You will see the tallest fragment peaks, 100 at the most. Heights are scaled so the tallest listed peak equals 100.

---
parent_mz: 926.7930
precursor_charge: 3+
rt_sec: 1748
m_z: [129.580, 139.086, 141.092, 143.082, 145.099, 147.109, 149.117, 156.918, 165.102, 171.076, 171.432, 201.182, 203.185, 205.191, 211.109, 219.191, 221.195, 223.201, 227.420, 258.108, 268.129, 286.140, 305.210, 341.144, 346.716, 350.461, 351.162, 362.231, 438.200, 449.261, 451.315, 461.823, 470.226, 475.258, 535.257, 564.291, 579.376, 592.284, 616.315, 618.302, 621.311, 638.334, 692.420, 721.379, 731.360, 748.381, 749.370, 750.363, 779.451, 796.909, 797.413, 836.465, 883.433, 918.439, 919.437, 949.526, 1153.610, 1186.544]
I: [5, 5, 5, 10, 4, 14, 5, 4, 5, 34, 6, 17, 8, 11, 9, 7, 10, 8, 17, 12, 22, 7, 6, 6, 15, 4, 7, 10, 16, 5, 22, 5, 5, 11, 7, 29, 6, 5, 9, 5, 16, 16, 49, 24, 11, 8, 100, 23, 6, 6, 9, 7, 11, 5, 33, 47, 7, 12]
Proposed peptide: (itraq8)-GSDGQP(ox)GPP(ox)GPP(ox)GTAGFP(ox)GSP(ox)GAK(itraq8)
Est. probability: 70%
Assignments:
int P(ox)G-CO 143.082
int P(ox)G 171.076
int P(ox)GS 258.108
int P(ox)GP 268.129
whole tag 305.210
y4++ 346.716
b1 362.231
b2 449.261
y1 451.315
y7++ 475.258
b3 564.291
y3 579.376
b4 621.311
y4 692.420
b5-H2O 731.360
y13++ 748.381
b5 749.370
y5 779.451
y14++ 796.909
y14++ iso1 797.413
y6 836.465
b7 919.437
y7 949.526
y9 1153.610
b10 1186.544

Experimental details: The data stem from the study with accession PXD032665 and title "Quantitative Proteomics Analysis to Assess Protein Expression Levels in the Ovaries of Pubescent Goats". The sample under study is from Capra hircus. The sample: strain: Anhui white goat; material: ovary; itraq mix: prepubertal and pubertal ovaries. Cleavage enzyme: trypsin. The instrument used was Q Exactive HF.